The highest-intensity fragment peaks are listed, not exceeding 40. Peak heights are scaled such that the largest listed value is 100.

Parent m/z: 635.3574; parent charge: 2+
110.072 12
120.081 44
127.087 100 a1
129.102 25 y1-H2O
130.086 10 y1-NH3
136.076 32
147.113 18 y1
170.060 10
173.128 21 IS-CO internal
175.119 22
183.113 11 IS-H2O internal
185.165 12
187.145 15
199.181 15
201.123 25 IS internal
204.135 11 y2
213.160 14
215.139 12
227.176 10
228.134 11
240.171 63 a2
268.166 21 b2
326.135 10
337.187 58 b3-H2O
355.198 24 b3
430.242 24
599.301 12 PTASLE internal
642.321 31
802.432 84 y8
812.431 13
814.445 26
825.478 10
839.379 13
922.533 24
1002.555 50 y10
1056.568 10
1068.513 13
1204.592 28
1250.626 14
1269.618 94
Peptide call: [Carbamidomethyl]-PISIPTASLEGK
Certainty: very low, 35%
Measured neutral mass: 1268.700 Da

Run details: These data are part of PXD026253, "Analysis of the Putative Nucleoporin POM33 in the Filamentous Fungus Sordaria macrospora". Source organism: Sordaria macrospora. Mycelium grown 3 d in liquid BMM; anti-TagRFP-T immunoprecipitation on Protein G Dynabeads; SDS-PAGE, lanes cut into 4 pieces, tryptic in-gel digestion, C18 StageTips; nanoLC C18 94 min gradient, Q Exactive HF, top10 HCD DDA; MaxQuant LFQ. Recorded for this sample: material: mycelium; medium: biomalt maize medium (BMM), liquid; time: 3 days growth; extract: anti-TagRFP-T pulldown, in-gel tryptic digest. The protease used was trypsin. The instrument in this experiment was Q Exactive HF. Multiply charged fragments may be listed at their singly charged m/z, since the data were charge-deconvoluted.